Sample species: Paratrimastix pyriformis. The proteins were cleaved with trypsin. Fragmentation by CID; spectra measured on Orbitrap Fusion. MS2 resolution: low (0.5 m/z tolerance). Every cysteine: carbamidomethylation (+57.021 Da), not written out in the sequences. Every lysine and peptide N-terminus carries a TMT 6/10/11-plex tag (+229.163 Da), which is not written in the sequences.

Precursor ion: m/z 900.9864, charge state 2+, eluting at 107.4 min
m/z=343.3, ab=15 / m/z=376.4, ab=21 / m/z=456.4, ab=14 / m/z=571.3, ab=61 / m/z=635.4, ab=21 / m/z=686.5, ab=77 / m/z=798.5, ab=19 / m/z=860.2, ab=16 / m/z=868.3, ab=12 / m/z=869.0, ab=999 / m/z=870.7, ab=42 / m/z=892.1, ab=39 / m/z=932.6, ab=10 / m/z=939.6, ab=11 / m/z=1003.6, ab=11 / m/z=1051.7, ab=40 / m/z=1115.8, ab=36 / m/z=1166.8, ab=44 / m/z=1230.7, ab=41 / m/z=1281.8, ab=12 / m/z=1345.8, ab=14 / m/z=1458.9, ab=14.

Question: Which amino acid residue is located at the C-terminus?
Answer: Lysine, written K.

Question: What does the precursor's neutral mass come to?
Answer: With 1.00728 as the proton mass, (m/z − 1.00728) × 2 = 1799.958 Da.

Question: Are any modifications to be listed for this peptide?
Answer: Yes. Modification(s): oxidation on M5.

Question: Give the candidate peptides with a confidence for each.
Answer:
- LIDDM(+15.99)VAYCVK (confidence 0.99)

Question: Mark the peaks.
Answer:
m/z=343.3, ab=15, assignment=b1 / m/z=376.4, ab=21, assignment=y1 / m/z=456.4, ab=14, assignment=unknown / m/z=571.3, ab=61, assignment=b3 / m/z=635.4, ab=21, assignment=y3 / m/z=686.5, ab=77, assignment=b4 / m/z=798.5, ab=19, assignment=y4 / m/z=860.2, ab=16, assignment=unknown / m/z=868.3, ab=12, assignment=unknown / m/z=869.0, ab=999, assignment=unknown / m/z=870.7, ab=42, assignment=unknown / m/z=892.1, ab=39, assignment=parent-H2O++ / m/z=932.6, ab=10, assignment=b6 / m/z=939.6, ab=11, assignment=unknown / m/z=1003.6, ab=11, assignment=b7 / m/z=1051.7, ab=40, assignment=unknown / m/z=1115.8, ab=36, assignment=y7 / m/z=1166.8, ab=44, assignment=b8 / m/z=1230.7, ab=41, assignment=y8 / m/z=1281.8, ab=12, assignment=unknown / m/z=1345.8, ab=14, assignment=unknown / m/z=1458.9, ab=14, assignment=unknown.

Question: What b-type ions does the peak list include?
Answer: b1, b3, b4, b6, b7 and b8.

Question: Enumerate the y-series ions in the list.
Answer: y1, y3, y4, y7 and y8.